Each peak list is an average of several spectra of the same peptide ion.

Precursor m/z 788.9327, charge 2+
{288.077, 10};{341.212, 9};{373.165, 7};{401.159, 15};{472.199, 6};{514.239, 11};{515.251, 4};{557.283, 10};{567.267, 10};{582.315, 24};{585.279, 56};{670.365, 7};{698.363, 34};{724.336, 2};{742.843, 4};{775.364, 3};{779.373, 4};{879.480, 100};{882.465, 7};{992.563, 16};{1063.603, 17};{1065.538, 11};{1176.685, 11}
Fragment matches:
* 341.212 = y3 +PPK
* 582.315 = y6 +PGS
* 879.480 = y9 +PTV
* 992.563 = y10 +I
* 1063.603 = y11 +A
* 1176.685 = y12 +L
* 288.077 = b3 +DDG
* 401.159 = b4 +I
* 514.239 = b5 +L
* 585.279 = b6 +A
* 698.363 = b7 +I
* 567.267 = b6-H2O
* 373.165 = a4
* 557.283 = a6
* 670.365 = a7
* 515.251 = b5 iso1
Peptide call: DDGILAIPTVPGSPPK
Match probability: 90%
PTMs: none | Calculated mass: 1575.8508 Da | Intensity explained: 90% | Bond coverage: 7 of 15 | Order taken from the database: D1-G3, P8-V10, P11-S13, P14-K16

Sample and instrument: The sample under study is from Zea mays. Fragmentation mode: CID.